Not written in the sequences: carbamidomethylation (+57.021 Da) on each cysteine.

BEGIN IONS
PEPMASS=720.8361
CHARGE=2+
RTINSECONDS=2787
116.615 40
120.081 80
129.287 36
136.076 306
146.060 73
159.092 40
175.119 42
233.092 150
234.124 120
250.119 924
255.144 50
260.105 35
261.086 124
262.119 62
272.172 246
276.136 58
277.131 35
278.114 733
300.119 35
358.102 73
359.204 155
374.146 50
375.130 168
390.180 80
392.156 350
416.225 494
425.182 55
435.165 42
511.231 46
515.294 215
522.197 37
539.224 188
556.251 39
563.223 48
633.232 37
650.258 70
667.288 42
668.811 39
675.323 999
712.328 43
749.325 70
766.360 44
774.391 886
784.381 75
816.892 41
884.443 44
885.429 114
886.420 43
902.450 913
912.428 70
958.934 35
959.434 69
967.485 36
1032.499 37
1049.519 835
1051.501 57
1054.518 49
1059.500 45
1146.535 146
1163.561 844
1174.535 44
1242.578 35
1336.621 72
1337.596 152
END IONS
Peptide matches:
1) NYNFQVCVGSPR (prob. 99%)
PTMs: only the fixed ones; Intensity explained: 86%; Backbone bonds with an ion: 10 of 11; Source protein: Mast cell protease 1 (Mcpt1, P09650); Protein positions: 181-192; Neutral mass: 1439.658 Da
Assigned peaks: 175.119 [y1 +R] | 272.172 [y2 +P] | 359.204 [y3 +S] | 416.225 [y4 +G] | 515.294 [y5 +V] | 675.323 [y6 +C] | 774.391 [y7 +V] | 902.450 [y8 +Q] | 1049.519 [y9 +F] | 1163.561 [y10 +N] | 278.114 [b2 +NY] | 392.156 [b3 +N] | 539.224 [b4 +F] | 667.288 [b5 +Q] | 255.144 [y2-NH3] | 884.443 [y8-H2O] | 885.429 [y8-NH3] | 1032.499 [y9-NH3] | 1146.535 [y10-NH3] | 260.105 [b2-H2O] | 261.086 [b2-NH3] | 374.146 [b3-H2O] | 375.130 [b3-NH3] | 522.197 [b4-NH3] | 650.258 [b5-NH3] | 749.325 [b6-NH3] | 250.119 [a2] | 511.231 [a4] | 712.328 [precursor-NH3++] | 234.124 [int. NF-CO] | 262.119 [int. NF] | 276.136 [int. FQ] | 390.180 [int. NFQ] | 425.182 [int. YNF] | 120.081 [Imm-F] | 136.076 [Imm-Y]

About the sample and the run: Origin (species): Rattus norvegicus. Recorded for this sample: material: decellularized polycaprolactone fiber reinforced biotube. Digestion of the proteins employed trypsin. Fragmentation: HCD; instrument: Orbitrap Fusion.